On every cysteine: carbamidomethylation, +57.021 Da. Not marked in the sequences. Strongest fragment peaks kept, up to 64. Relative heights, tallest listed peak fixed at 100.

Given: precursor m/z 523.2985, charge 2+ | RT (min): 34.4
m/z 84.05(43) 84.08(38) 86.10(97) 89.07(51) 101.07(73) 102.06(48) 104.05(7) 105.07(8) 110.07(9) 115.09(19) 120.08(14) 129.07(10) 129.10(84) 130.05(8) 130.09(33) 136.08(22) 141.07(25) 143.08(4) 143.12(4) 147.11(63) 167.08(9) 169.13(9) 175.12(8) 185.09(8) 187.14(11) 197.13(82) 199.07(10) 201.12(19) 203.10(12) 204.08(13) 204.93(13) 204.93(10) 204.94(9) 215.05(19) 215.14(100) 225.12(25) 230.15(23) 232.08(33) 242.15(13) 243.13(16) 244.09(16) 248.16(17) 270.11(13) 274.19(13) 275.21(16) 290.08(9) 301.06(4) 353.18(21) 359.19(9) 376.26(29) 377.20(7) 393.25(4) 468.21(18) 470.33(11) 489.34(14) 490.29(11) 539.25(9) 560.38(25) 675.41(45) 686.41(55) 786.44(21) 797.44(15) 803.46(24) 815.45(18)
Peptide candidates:
#1 ELQDALTKK | 0.99
Modified residues: none
Molecular formula: C45H80N12O16
Theoretical neutral mass: 1044.5815 Da
Mass error: +0.9 ppm
Bonds covered: 7 of 8
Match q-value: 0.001
Measured neutral mass: 1044.582 Da
Residues whose order the peaks leave open: E1-L2
Annotated peaks: 84.05 imm(E-18); 84.08 imm(K-17); 86.10 imm(L/I); 101.07 imm(Q); 102.06 a(1); 129.10 y(1)-18; 130.09 y(1)-17; 147.11 y(1); 215.14 a(2); 225.12 b(2)-18; 243.13 b(2); 275.21 y(2); 353.18 b(3)-18; 376.26 y(3); 468.21 b(4)-18; 489.34 y(4); 539.25 b(5)-18; 560.38 y(5); 675.41 y(6); 786.44 y(7)-17; 803.46 y(7)

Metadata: Digestion of the proteins employed trypsin. Data were collected on Q Exactive.